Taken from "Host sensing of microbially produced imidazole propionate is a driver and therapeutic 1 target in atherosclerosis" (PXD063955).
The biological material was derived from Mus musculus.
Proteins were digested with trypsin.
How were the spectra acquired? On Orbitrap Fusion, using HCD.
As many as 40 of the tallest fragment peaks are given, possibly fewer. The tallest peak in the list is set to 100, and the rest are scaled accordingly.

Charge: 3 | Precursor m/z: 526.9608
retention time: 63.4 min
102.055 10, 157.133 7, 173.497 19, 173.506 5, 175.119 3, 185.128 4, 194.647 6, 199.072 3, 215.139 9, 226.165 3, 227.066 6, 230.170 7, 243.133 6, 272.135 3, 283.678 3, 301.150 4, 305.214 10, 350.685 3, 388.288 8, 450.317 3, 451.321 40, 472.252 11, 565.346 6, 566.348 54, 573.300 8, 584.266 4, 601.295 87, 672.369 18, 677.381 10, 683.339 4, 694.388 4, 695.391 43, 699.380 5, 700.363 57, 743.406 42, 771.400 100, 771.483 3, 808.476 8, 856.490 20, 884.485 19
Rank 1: RDTVEVALEDK[TMTpro], probability 99%
Elemental formula: C61[13C]7H116N16[15N]2O24
Calculated monoisotopic mass: 1577.8585 Da
Error: +1.3 ppm
Intensity explained: 88%
Cleavages seen: 8 of 10
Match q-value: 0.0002
Protein's organism: Mus musculus
Residues the ladder does not order: R1-D2, T3-V4
Assignments:
102.055 10 <immonium E>, 157.133 7 <AL-CO internal>, 173.497 19 <?>, 173.506 5 <?>, 175.119 3 <?>, 185.128 4 <AL internal>, 194.647 6 <?>, 199.072 3 <?>, 215.139 9 <LE-CO internal>, 226.165 3 <y(1)++>, 227.066 6 <?>, 230.170 7 <?>, 243.133 6 <LE internal>, 272.135 3 <b(2)>, 283.678 3 <y(2)++>, 301.150 4 <b(5)++>, 305.214 10 <cleaved tag>, 350.685 3 <b(6)++>, 388.288 8 <?>, 450.317 3 <?>, 451.321 40 <y(1)>, 472.252 11 <b(4)>, 565.346 6 <?>, 566.348 54 <y(2)>, 573.300 8 <a(5)>, 584.266 4 <b(5)-NH3>, 601.295 87 <b(5)>, 672.369 18 <a(6)>, 677.381 10 <y(3)-H2O>, 683.339 4 <b(6)-NH3>, 694.388 4 <?>, 695.391 43 <y(3)>, 699.380 5 <?>, 700.363 57 <b(6)>, 743.406 42 <a(7)>, 771.400 100 <b(7)>, 771.483 3 <?>, 808.476 8 <y(4)>, 856.490 20 <a(8)>, 884.485 19 <b(8)>